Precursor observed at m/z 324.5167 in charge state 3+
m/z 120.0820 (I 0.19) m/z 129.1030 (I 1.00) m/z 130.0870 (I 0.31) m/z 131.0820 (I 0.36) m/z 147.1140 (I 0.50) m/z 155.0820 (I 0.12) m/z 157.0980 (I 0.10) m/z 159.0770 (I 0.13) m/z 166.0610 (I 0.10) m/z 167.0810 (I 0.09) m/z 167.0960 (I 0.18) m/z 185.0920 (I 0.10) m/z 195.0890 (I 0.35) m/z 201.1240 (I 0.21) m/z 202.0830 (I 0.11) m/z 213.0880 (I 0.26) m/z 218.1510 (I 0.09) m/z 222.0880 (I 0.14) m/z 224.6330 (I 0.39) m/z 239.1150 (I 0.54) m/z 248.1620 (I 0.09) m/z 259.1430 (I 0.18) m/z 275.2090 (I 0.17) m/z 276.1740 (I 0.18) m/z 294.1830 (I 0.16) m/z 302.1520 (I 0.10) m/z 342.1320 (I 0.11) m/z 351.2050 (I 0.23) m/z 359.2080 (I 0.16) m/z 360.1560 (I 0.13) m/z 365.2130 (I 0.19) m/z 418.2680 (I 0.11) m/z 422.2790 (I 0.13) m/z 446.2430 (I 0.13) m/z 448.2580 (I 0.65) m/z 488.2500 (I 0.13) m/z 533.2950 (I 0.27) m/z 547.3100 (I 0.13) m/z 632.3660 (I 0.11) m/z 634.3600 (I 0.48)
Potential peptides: {"VTHPDFKK": "99%"}
PTMs: none
Calculated monoisotopic mass: 970.5236 Da
Precursor mass error: +4.8 ppm
Matched intensity: 36%
Bonds covered: 5 of 7
Protein match: 26S proteasome regulatory subunit 4 homolog A (RPT2A, Q9SZD4)
Residues: 417-424
Organism: Arabidopsis thaliana
Peak annotations: 147.1140 = y1; 275.2090 = y2; 422.2790 = y3; 634.3600 = y5; 201.1240 = b2; 129.1030 = y1-H2O; 130.0870 = y1-NH3; 360.1560 = internal PDF; 488.2500 = internal PDFK; 120.0820 = immonium F

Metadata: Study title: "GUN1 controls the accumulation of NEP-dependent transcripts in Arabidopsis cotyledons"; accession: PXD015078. Material from Arabidopsis thaliana was analysed. The sample: strain: Col-0; genotype: wild type; material: seedlings (cotyledons); treatment: lincomycin; time: 6 days after sowing; extract: soluble protein fraction. Enzyme: trypsin. Spectrometer: Q Exactive.